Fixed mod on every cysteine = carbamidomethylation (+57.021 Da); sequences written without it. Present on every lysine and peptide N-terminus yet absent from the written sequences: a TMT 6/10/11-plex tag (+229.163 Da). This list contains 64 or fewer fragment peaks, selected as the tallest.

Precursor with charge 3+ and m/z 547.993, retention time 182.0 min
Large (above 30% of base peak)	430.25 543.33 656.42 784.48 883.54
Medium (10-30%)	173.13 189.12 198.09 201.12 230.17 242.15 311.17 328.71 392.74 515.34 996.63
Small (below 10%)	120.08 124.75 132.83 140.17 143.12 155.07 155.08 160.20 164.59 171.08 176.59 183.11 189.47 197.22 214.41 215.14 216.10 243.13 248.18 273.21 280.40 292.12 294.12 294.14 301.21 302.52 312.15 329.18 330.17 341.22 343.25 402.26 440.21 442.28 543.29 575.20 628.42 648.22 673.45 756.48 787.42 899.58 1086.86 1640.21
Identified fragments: 189.12 -> y2+ +AV | 301.21 -> b1+ +A | 430.25 -> b2+ +E | 543.33 -> b3+ +L | 656.42 -> b4+ +L | 784.48 -> b5+ +Q | 883.54 -> b6+ +V | 996.63 -> b7+ +L | 273.21 -> a1+ | 402.26 -> a2+ | 515.34 -> a3+ | 628.42 -> a4+ | 756.48 -> a5+ | 173.13 -> int. SL-CO | 183.11 -> int. SL-H2O | 198.09 -> int. QS-H2O | 201.12 -> int. SL | 215.14 -> int. EL-CO | 216.10 -> int. QS | 242.15 -> int. LQ | 243.13 -> int. EL | 311.17 -> int. LQS-H2O | 312.15 -> int. SLE-H2O | 329.18 -> int. LQS | 330.17 -> int. SLE | 341.22 -> int. LQV | 230.17 -> whole tag
Shortlist:
1. AELLQVLQSLEAV: 99%
Calculated monoisotopic mass: 1640.9552 Da
Protein: Basement membrane-specific heparan sulfate proteoglycan core protein (HSPG2, P98160)
Taxon: Homo sapiens
Order not shown by the fragments: Q8-E11, A12-V13

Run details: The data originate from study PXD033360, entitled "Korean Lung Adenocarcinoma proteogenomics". The sample was sourced from Homo sapiens. Recorded for this sample: material: lung tissue; clinical group: never-smoker lung adenocarcinoma without EGFR or ALK alteration; extract: tryptic peptides, high-pH reversed-phase fraction, global proteome; fraction: 14. Enzymatic digestion was performed using trypsin. Precursors were fragmented using HCD; instrument: Q Exactive.